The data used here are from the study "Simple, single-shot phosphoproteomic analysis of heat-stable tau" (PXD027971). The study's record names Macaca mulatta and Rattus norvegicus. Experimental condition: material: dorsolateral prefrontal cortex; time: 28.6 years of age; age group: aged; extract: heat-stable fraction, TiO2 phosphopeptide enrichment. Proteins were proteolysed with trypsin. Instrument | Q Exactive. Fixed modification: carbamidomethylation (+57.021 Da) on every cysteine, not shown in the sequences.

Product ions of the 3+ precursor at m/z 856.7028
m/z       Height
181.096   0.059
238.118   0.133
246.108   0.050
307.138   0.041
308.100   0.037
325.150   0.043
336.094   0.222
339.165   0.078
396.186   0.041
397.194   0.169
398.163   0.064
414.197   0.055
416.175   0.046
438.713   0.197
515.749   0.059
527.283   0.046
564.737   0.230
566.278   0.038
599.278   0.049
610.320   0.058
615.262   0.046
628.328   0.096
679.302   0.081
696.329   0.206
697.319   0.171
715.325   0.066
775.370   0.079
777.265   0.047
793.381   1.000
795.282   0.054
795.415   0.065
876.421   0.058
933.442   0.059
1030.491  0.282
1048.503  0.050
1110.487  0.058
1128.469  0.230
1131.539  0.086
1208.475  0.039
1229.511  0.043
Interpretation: SGTST(+79.97)PTTPGSTAITPGT(+79.97)PPSYSSR (confidence 40%); or SGTS(+79.97)TPTTPGSTAITPGT(+79.97)PPSYSSR (confidence 20%); or SGTSTPTT(+79.97)PGSTAITPGT(+79.97)PPSYSSR (confidence 15%)
Precursor neutral mass: 2567.087 Da
Fragment ions (first sequence): y5 = 599.278, y6 = 696.329, y7 = 793.381, y7++ = 397.194, y10 = 1128.469, y10++ = 564.737, y11 = 1229.511, y11++ = 615.262, b3 = 246.108, y6-NH3 = 679.302, y7-H2O = 775.370, y8-H3PO4 = 876.421, y8-H3PO4++ = 438.713, y9-H3PO4 = 933.442, y10-H3PO4 = 1030.491, y10-H3PO4++ = 515.749, y11-H3PO4 = 1131.539, y11-H3PO4++ = 566.278, b5-H3PO4 = 416.175, b8-H3PO4 = 715.325, b8-H2O = 795.282, b13-H2O = 1208.475, int. PGT(+79.97) = 336.094, int. PGSTA = 414.197, int. PGSTAI = 527.283